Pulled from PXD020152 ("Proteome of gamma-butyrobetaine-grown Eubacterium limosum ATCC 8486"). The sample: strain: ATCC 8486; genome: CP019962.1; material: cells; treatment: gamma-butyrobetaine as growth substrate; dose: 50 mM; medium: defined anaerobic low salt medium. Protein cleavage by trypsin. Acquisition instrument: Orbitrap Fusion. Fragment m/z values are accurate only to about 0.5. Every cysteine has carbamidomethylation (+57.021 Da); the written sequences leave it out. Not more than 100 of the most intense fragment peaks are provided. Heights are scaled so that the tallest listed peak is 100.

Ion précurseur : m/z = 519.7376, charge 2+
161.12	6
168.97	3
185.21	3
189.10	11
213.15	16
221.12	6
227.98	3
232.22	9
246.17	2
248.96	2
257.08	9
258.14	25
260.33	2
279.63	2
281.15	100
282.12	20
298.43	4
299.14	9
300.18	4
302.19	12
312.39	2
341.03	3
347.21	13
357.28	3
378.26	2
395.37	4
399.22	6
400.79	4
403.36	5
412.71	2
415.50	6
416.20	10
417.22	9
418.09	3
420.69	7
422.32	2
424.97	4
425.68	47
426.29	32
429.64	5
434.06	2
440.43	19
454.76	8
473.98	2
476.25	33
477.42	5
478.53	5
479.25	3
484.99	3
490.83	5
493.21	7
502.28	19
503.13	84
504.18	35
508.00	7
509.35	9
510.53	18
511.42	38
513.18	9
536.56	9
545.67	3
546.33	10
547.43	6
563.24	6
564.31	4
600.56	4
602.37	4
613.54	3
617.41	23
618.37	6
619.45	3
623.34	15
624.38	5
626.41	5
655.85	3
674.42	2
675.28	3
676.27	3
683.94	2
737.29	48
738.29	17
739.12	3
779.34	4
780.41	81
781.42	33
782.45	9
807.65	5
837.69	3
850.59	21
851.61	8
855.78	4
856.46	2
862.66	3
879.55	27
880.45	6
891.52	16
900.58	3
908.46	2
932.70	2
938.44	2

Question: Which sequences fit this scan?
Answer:
1. GMLNFEDGR (firm)

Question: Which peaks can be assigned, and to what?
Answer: 161.12 -> a(2); 189.10 -> b(2); 232.22 -> y(2); 302.19 -> b(3); 347.21 -> y(3); 399.22 -> b(4)-NH3; 416.20 -> b(4); 425.68 -> y(7) 2+; 476.25 -> y(4); 477.42 -> y(4) M+1; 546.33 -> b(5)-NH3; 563.24 -> b(5); 623.34 -> y(5); 624.38 -> y(5) M+1; 674.42 -> b(6)-H2O; 675.28 -> b(6)-NH3; 737.29 -> y(6); 738.29 -> y(6) M+1